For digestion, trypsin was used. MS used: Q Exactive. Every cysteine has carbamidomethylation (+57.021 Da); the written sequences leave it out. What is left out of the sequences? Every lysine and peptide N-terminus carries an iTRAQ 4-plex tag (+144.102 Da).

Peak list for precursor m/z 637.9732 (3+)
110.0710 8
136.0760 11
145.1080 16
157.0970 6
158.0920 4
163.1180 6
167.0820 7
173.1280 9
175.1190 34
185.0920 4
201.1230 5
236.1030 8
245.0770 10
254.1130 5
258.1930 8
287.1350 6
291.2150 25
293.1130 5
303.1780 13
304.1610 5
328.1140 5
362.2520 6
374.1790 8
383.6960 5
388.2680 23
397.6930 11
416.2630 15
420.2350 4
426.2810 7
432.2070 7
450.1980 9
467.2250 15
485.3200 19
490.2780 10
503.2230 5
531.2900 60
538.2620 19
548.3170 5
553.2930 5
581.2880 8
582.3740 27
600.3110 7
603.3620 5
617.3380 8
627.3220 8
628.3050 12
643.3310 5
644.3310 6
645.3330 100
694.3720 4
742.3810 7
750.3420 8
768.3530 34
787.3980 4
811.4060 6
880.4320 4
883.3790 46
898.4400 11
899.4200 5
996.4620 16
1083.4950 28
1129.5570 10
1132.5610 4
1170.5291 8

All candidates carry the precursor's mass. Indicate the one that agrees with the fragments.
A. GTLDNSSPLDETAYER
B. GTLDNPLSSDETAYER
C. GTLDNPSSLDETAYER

Option: C; peptide: GTLDNPSSLDETAYER.

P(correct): 0.99
Explained peaks: [(645.3330, "b5"), (531.2900, "b4"), (883.3790, "y7"), (768.3530, "y6"), (175.1190, "y1"), (1083.4950, "y9"), (388.2680, "a3"), (538.2620, "y4"), (996.4620, "y8"), (145.1080, "tag ion"), (416.2630, "b3"), (467.2250, "y3"), (303.1780, "b2"), (628.3050, "b5-NH3"), (136.0760, "Imm-Y"), (898.4400, "b8-H2O"), (245.0770, "DE internal"), (173.1280, "SL-CO internal"), (450.1980, "y3-NH3"), (750.3420, "y6-H2O"), (627.3220, "b5-H2O"), (1170.5291, "y10"), (617.3380, "a5"), (742.3810, "b6"), (167.0820, "PS-H2O internal"), (811.4060, "b7-H2O"), (157.0970, "PS-CO internal"), (287.1350, "y2-NH3"), (304.1610, "y2"), (201.1230, "SL internal"), (899.4200, "b8-NH3"), (293.1130, "YE internal"), (158.0920, "y1-NH3"), (185.0920, "PS internal")]